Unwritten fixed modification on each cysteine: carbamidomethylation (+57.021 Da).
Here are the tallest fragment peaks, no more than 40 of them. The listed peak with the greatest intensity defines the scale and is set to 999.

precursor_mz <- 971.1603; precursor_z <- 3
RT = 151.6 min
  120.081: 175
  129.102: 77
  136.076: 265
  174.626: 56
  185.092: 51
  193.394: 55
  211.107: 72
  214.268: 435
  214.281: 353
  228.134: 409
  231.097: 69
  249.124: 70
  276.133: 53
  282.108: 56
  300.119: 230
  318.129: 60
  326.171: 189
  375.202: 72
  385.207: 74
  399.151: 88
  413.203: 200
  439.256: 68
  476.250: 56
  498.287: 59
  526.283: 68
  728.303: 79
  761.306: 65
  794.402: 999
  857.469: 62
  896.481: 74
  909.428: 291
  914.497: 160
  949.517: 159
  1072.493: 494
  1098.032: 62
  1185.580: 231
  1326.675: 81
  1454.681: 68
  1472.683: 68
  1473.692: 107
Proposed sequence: VQFTPDLLPSDIIGTEIYDPSTNTFK
Probability correct: 0.90
Close rivals: nothing close
Modified residues: none
Molecular formula: C133H203N29O44
Mass error: +1.8 ppm
Intensity explained: 73%
Bond coverage: 9 of 25
Order taken from the database: V1-Q2, P5-L8, P9-I13, G14-E16, P20-K26
Assignments: 794.402 (y(7)+), 1072.493 (y(9)+), 228.134 (b(2)+), 909.428 (y(8)+), 136.076 (imm(Y)), 1185.580 (y(10)+), 300.119 (int. PSD), 413.203 (int. LPSD), 326.171 (int. PDL), 120.081 (imm(F)), 914.497 (b(8)+), 1473.692 (y(13)+ M+1), 129.102 (y(1)-H2O+), 896.481 (b(8)-H2O+), 211.107 (b(2)-NH3+), 375.202 (b(3)+), 249.124 (int. FT), 231.097 (int. TE), 1472.683 (y(13)+), 526.283 (int. PSDII), 1454.681 (y(13)-H2O+), 439.256 (int. PDLL), 476.250 (b(4)+), 282.108 (int. PSD-H2O), 276.133 (int. QF), 185.092 (int. PS)

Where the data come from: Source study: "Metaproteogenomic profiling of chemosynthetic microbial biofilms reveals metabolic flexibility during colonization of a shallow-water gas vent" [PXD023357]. Sample details: organism: microbial mat metagenome (Epsilon- and Gammaproteobacteria); material: filamentous microbial biofilm; setting: shallow-water marine gas vent, about 3 m depth; extract: total protein, Laemmli buffer and urea, in-gel trypsin digest; method: label-free nanoLC-MS/MS, C18, Q Exactive HF, data-dependent acquisition. Digest: trypsin.